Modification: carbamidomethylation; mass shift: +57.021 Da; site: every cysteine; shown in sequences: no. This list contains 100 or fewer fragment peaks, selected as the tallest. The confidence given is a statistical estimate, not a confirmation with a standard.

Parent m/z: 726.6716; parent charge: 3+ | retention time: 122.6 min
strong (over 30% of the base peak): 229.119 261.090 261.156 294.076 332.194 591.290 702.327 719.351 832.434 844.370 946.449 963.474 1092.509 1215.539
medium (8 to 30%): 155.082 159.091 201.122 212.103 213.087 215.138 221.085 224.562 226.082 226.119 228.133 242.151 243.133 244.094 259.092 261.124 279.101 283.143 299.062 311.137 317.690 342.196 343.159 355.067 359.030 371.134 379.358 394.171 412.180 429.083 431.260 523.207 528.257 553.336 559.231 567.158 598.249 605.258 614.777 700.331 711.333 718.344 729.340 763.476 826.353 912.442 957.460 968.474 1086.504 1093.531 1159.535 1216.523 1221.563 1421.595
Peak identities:
- y2, 261.156
- y3, 332.194
- y4, 431.260
- y5, 591.290
- y6, 719.351
- y7, 832.434
- y8, 963.474
- y9, 1092.509
- y10, 1221.563
- b6, 559.231
- b8, 729.340
- b9, 844.370
- b10, 957.460
- b11, 1086.504
- b12, 1215.539
- y6-NH3, 702.327
- y8-NH3, 946.449
- b4-H2O, 311.137
- b5-H2O, 412.180
- b7-H2O, 598.249
- b8-H2O, 711.333
- b9-H2O, 826.353
- LD-CO internal, 201.122
- LE-CO internal, 215.138
- LD internal, 229.119
- LQ internal, 242.151
- LE internal, 243.133
- EE internal, 259.092
- EM internal, 261.090
What it could be: {"EAGATEGLDLEEMLQCVANK": "high, 99%"}
PTMs: only the fixed ones | Explained intensity: 58% | Cleavages seen: 12 of 19 | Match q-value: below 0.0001 | Stretches of unproven order: E1-E6, G7-L8, N19-K20

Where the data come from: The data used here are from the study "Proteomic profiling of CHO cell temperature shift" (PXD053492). organism=Cricetulus griseus. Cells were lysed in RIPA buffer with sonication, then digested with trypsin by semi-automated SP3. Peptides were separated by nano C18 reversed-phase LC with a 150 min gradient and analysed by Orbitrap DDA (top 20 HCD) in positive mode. Conditions of this sample: strain: CHO-K1 (monoclonal antibody producing); material: cells; medium: SFM-II; treatment: 37 °C (no shift). The protein sample was treated with trypsin for digestion. MS2 spectra: HCD, acquired on Orbitrap Eclipse.